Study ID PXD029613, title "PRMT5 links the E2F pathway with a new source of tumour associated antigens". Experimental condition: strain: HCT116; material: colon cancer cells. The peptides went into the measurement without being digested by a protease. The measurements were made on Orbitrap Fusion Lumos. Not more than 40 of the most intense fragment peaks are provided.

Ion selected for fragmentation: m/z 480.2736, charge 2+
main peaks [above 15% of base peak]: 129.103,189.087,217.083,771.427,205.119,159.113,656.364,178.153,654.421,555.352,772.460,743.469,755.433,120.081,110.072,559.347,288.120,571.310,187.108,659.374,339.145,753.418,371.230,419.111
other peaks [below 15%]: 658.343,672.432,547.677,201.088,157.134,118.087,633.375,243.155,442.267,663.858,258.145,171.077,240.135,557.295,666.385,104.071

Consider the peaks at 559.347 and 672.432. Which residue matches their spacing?
Delta = 113.085; match: leucine or isoleucine (L/I) (residue mass 113.084).

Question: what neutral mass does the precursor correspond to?
958.533 Da, i.e. (m/z − 1.00728) × 2.

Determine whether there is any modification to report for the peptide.
No, none.

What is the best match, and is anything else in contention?
  SEAIEKLVA | confident

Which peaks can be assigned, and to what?
y5 = 559.347, y6 +I = 672.432, y7 +A = 743.469, b2 +SE = 217.083, b3 +A = 288.120, b6 +IEK = 658.343, b7 +L = 771.427, y6-H2O = 654.421, b7-H2O = 753.418, a2 = 189.087, int IEK = 371.230, int AIEK = 442.267

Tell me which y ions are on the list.
y5, y6 and y7.

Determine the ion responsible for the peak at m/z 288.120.
The ion b3 accounts for m/z 288.120: the first 3 residues (SEA), charge 1+.